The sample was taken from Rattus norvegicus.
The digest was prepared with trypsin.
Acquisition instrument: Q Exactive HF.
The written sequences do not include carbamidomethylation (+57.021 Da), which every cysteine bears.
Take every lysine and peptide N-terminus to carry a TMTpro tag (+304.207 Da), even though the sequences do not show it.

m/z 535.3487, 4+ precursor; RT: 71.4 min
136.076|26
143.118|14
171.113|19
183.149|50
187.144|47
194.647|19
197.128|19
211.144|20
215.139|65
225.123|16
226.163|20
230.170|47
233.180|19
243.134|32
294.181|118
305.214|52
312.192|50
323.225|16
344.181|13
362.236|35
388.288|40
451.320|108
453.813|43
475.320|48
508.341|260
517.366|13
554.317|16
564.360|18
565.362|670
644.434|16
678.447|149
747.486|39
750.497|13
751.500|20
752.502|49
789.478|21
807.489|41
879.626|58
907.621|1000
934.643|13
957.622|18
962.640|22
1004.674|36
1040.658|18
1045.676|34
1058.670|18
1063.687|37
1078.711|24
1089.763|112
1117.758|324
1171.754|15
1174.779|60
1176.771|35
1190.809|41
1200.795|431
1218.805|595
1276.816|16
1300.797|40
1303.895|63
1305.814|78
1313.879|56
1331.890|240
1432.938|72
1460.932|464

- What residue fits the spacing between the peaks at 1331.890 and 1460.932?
  The spacing comes out at 129.042. That corresponds to glutamate (E), residue mass 129.043.

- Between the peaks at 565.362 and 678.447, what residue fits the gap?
  The distance between the peaks is 113.085, which fits the residue mass of leucine or isoleucine (L/I), 113.084.

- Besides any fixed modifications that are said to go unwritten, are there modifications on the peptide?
  Nope.

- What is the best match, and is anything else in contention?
  GIKPITLELGGK
Confidence in the match: firm, 99%

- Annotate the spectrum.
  {"int(LG-CO)": 143.118, "int(LG)": 171.113, "int(PI-CO)": 183.149, "int(IT-CO)": 187.144, "int(IT-H2O)": 197.128, "int(PI)": 211.144, "int(IT)": 215.139, "int(LE-H2O)": 225.123, "y1++": 226.163, "int(LE)": 243.134, "int(PIT-H2O)": 294.181, "tag ion": 305.214, "int(PIT)": 312.192, "int(TLE)": 344.181, "b1": 362.236, "y1": 451.320, "b2": 475.320, "y2": 508.341, "int(PITLE)": 554.317, "y3": 565.362, "y4": 678.447, "y5-H2O": 789.478, "y5": 807.489, "a3": 879.626, "b3": 907.621, "b4": 1004.674, "a5": 1089.763, "b5": 1117.758, "a6": 1190.809, "b6-H2O": 1200.795, "b6": 1218.805, "a7": 1303.895, "b7-H2O": 1313.879, "b7": 1331.890, "a8": 1432.938, "b8": 1460.932}

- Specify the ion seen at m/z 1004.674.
  m/z 1004.674 is labelled b4, which refers to the first 4 residues (GIKP), charge 1+.

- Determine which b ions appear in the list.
  b1, b2, b3, b4, b5, b6, b7 and b8.

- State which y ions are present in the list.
  y1, y2, y3, y4 and y5.

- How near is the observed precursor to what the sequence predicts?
  From the calculated m/z, 535.3487, an error of 0.0 ppm follows.